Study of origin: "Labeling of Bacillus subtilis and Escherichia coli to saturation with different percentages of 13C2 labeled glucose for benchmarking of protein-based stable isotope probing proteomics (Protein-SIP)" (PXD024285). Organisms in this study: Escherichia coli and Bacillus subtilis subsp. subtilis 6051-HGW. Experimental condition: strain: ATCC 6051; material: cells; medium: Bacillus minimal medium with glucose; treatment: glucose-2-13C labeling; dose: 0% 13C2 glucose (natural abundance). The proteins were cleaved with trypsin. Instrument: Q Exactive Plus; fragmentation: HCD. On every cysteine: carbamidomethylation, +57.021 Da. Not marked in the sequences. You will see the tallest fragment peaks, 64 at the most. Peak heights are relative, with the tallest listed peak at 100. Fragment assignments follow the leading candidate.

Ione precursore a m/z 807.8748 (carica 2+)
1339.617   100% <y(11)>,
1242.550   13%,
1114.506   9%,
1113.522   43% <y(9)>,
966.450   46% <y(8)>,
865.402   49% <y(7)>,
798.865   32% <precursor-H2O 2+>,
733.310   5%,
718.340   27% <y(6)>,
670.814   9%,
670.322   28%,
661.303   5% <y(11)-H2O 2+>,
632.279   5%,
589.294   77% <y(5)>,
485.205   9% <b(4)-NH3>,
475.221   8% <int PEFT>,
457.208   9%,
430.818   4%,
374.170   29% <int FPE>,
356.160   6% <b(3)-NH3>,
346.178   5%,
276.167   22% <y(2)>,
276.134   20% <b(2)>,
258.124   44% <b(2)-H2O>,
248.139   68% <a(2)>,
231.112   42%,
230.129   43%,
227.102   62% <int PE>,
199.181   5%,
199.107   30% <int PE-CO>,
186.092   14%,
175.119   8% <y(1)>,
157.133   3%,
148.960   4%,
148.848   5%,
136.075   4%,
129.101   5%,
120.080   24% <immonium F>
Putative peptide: QFPEFTFEPSETR, 0.99
Molecular formula: C74H103N17O24
Precursor mass error: -0.7 ppm
Backbone bonds with an ion: 8 of 12
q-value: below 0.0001
Protein match: Sulfate adenylyltransferase (sat, O34764)
Protein's organism: Bacillus subtilis
Stretches of unproven order: Q1-F2, P3-E4, P9-E11